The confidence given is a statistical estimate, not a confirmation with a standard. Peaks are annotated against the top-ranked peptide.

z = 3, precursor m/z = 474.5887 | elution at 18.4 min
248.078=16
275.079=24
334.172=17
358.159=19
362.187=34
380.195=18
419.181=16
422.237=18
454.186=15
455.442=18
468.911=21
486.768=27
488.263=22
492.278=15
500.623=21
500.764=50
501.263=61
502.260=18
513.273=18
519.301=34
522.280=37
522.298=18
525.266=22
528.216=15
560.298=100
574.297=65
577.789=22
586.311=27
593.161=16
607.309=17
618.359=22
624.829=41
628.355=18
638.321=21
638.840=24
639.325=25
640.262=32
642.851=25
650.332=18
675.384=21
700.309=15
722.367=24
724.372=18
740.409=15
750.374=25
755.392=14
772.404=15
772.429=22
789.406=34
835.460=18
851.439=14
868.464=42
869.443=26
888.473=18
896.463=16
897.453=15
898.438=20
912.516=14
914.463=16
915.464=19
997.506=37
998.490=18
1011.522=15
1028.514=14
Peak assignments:
  422.237 y3 +FQK
  650.332 y5 +PM
  586.311 y9^2+
  642.851 y10^2+ +L
  380.195 b3 +HLE
  772.429 b6 +HVR
  500.764 b8^2+ +PM
  574.297 b9^2+ +F
  638.321 b10^2+ +Q
  789.406 y6-17
  888.473 y7-17
  513.273 y8-17^2+
  577.789 y9-17^2+
  362.187 b3-18
  755.392 b6-17
  468.911 p-17^3+
  522.280 internal EHVR
  501.263 b8^2+ 13C
Rank 1: HLEHVRPMFQK 99%
Modified residues: none
Precursor error: +3.2 ppm
Cleavages seen: 7 of 10
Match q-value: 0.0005
Precursor neutral mass: 1420.744 Da
Order not fixed by the main ion series: H4-R6, P7-M8

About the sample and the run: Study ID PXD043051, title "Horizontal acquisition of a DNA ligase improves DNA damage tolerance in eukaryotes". Organism of origin: Adineta vaga. The sample: material: whole animal soluble protein extract. Digest: trypsin. Mass spectrometer used: timsTOF Pro.